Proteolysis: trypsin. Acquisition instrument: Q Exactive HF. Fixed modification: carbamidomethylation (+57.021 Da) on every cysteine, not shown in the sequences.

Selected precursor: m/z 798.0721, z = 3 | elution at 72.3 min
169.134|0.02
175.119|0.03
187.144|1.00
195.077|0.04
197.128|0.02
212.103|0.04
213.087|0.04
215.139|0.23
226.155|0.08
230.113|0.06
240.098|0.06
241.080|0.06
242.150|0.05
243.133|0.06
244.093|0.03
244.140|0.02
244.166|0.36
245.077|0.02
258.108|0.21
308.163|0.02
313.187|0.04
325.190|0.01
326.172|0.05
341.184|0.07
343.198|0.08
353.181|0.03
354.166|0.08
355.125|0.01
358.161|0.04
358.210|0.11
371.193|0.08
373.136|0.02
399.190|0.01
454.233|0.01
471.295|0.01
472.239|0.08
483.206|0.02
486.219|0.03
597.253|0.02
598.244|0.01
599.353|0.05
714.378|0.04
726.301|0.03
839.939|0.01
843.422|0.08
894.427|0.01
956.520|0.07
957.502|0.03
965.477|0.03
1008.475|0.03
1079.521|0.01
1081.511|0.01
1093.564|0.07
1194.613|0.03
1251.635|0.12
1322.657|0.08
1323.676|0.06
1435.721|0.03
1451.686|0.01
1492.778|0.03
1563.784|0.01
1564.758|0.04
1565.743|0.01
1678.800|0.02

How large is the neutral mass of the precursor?
Computed: 2391.194 Da. Method: (m/z − 1.00728) × 3.

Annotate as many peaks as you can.
y2 244.166 | y3 358.210 | y4 471.295 | y5 599.353 | y7 843.422 | y9 1093.564 | y10 1194.613 | y11 1251.635 | y12 1322.657 | y14 1492.778 | b2 215.139 | b3 343.198 | b4 472.239 | y2-18 226.155 | y3-17 341.184 | b2-18 197.128 | b3-18 325.190 | b3-17 326.172 | b4-18 454.233 | a2 187.144 | int(NP) 212.103 | int(AGT) 230.113 | int(QE-18) 240.098 | int(IQ) 242.150 | int(EL) 243.133 | int(DQ) 244.093 | int(ED) 245.077 | int(QE) 258.108 | int(AGLA) 313.187 | int(IQE-18) 353.181 | int(EDQ-18) 355.125 | int(LED) 358.161 | int(IQE) 371.193 | int(EDQ) 373.136 | int(IEDQ) 486.219

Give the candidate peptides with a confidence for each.
  TIQELEDAGLAGTHIEDQINPK 0.99

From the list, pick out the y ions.
y2, y3, y4, y5, y7, y9, y10, y11, y12 and y14.

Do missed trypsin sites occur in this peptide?
No.